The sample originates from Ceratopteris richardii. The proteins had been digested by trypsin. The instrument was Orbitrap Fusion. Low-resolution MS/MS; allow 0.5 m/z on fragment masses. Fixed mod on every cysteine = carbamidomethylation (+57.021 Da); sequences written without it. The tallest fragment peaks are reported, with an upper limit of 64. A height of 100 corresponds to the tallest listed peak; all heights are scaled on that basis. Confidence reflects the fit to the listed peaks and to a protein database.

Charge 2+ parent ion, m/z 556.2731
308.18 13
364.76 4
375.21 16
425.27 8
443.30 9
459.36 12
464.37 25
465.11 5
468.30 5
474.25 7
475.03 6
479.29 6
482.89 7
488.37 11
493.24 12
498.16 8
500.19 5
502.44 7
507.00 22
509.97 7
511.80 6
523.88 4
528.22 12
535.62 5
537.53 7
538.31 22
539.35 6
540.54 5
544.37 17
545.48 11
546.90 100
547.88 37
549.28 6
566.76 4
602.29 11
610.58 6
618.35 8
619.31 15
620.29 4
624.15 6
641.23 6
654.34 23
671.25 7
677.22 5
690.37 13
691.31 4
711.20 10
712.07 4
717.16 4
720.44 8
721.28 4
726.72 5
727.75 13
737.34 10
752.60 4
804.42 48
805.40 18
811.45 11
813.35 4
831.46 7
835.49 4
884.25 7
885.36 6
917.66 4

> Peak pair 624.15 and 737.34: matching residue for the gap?
Peak-to-peak difference 113.19; matches leucine or isoleucine (L/I), residue mass 113.08.

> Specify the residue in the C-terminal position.
R = arginine.

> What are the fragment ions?
546.90 = precursor-H2O++; 804.42 = y7+; 805.40 = y7+ isotope; 375.21 = y3+; 619.31 = y5+; 690.37 = y6+; 308.18 = b2+; 493.24 = b4+; 488.37 = y4+; 602.29 = y5-NH3+; 737.34 = b6+; 624.15 = b5+; 620.29 = y5+ isotope; 691.31 = y6+ isotope

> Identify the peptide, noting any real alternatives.
- FCNAMISIR | secure